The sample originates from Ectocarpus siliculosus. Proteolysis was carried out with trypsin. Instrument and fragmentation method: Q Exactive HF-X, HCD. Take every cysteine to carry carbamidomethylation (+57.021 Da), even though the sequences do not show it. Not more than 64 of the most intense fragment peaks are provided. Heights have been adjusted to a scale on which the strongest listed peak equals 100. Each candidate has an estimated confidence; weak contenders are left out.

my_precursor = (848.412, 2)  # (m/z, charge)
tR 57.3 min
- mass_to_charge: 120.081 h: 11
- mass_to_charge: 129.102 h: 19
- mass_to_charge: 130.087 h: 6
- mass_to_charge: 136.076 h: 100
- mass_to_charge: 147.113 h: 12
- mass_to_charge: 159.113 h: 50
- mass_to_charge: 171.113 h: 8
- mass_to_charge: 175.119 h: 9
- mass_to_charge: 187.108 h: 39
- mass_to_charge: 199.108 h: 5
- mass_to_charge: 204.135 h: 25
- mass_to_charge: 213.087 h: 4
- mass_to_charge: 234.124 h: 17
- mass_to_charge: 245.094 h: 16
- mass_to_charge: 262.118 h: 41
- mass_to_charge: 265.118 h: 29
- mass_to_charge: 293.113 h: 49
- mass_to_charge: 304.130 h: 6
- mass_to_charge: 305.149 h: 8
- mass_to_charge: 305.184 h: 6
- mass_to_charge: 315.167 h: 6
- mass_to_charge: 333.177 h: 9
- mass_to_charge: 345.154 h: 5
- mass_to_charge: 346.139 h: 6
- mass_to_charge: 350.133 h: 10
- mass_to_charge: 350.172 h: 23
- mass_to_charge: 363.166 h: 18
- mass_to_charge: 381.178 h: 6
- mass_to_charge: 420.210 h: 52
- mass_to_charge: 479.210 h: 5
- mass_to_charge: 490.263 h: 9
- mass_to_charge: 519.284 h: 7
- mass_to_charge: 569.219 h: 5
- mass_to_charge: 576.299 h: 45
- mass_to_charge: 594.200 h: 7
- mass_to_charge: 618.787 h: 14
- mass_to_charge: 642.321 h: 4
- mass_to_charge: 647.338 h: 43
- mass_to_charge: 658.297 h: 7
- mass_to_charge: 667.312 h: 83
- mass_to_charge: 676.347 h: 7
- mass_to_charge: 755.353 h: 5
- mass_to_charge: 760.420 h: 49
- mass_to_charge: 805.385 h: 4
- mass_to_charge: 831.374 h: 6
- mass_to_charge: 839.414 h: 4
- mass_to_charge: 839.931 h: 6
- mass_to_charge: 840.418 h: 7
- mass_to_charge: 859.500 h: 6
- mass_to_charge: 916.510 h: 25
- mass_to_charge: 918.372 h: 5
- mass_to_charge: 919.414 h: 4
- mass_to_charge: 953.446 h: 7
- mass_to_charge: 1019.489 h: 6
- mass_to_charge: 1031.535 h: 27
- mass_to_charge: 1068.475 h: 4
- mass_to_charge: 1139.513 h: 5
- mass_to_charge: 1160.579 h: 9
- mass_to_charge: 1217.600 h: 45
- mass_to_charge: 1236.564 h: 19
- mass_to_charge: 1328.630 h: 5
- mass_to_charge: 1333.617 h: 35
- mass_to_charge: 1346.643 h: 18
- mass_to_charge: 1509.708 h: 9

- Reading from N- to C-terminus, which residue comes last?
  The residue is lysine (K).

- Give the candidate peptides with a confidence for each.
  {"SVYEGEDGVLAGVSEGK": "99%"}

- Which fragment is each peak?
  {"imm Y": 136.08, "y(4)": 420.21, "a(2)": 159.11, "y(8)": 760.42, "internal YE": 293.11, "y(6)": 576.30, "y(13)": 1217.60, "y(7)": 647.34, "b(2)": 187.11, "internal YE-CO": 265.12, "y(11)": 1031.54, "y(10)": 916.51, "y(2)": 204.14, "b(3)": 350.17, "y(1)-H2O": 129.10, "y(14)": 1346.64, "y(1)": 147.11, "internal YEG": 350.13, "y(15)": 1509.71, "y(12)": 1160.58, "y(3)": 333.18, "y(3)-H2O": 315.17, "y(1)-NH3": 130.09, "y(14)-H2O": 1328.63, "y(15)^2": 755.35, "b(4)": 479.21}

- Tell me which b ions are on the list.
  b2, b3 and b4.